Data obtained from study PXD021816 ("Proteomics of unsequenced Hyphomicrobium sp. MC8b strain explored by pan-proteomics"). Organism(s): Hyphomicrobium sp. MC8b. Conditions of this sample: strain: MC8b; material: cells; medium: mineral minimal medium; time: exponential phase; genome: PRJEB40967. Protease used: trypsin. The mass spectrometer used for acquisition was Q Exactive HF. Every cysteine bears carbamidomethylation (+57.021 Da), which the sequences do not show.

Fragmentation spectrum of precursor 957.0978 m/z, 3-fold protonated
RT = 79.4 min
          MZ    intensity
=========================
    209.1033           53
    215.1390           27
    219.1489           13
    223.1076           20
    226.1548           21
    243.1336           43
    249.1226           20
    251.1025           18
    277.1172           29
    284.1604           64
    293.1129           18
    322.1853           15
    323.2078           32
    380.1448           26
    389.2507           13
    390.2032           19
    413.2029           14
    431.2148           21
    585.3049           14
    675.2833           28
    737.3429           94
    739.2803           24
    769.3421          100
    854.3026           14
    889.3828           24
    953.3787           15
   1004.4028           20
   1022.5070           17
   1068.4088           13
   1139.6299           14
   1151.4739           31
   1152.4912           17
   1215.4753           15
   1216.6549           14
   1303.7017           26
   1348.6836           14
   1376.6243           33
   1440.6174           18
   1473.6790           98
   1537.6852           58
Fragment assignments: 739.2803 (y5) | 854.3026 (y6 +D) | 953.3787 (y7 +V) | 1068.4088 (y8 +D) | 1215.4753 (y9 +F) | 1440.6174 (y11 +PK) | 1537.6852 (y12 +P) | 769.3421 (y12^2+) | 431.2148 (b4) | 675.2833 (y5-CH4SO) | 889.3828 (y7-CH4SO) | 1004.4028 (y8-CH4SO) | 1151.4739 (y9-CH4SO) | 1376.6243 (y11-CH4SO) | 1473.6790 (y12-CH4SO) | 737.3429 (y12-CH4SO^2+) | 284.1604 (b3-H2O) | 413.2029 (b4-H2O) | 323.2078 (int. PPK) | 380.1448 (int. SYE) | 390.2032 (int. LEF) | 585.3049 (int. PPKFD)
Rank 1: STLEFVSYEFEPPKFDVDECM[Oxidation]QR - 0.90
PTMs: oxidation on M21
Elemental formula: C127H185N29O43S2
Monoisotopic mass: 2868.2622 Da
Error: +3.2 ppm
Bond coverage: 8 of 22
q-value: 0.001
Neutral mass: 2868.272 Da
Stretches of unproven order: S1-E4, F5-E11, P13-K14, E19-R23